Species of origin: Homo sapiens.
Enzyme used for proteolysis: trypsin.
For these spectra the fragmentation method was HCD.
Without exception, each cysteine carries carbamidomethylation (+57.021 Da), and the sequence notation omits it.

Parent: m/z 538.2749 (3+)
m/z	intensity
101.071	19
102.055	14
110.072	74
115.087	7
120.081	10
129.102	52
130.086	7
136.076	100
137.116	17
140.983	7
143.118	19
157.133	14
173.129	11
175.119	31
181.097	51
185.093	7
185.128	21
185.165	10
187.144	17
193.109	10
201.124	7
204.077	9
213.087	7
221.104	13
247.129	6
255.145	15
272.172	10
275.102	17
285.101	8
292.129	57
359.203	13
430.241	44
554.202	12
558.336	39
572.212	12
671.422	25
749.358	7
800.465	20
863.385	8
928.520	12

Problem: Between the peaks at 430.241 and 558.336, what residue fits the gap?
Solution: The gap comes to 128.095. The residue that fits is lysine (K), residue mass 128.095.

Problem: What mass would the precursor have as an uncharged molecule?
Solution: 1611.803 Da, obtained as 3 × (m/z − 1.00728).

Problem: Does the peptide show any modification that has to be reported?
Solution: Yes. Modification(s): oxidation on M2.

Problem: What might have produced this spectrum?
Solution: HM[+15.9949]EASLQELKASPR
P(correct): 0.99
Lower-ranked matches: n/a

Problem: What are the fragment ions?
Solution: 175.119 = y(1), 272.172 = y(2), 359.203 = y(3), 430.241 = y(4), 558.336 = y(5), 671.422 = y(6), 800.465 = y(7), 928.520 = y(8), 285.101 = b(2), 572.212 = b(5), 255.145 = y(2)-NH3, 221.104 = b(2)-CH4SO, 554.202 = b(5)-H2O, 749.358 = b(7)-CH4SO, 101.071 = imm. Q, 102.055 = imm. E, 110.072 = imm. H

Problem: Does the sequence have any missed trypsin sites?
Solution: 1 found, after K10.

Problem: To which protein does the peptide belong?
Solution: Insulin-like growth factor-binding protein 5 (IGFBP5, P24593), residues 195 to 208.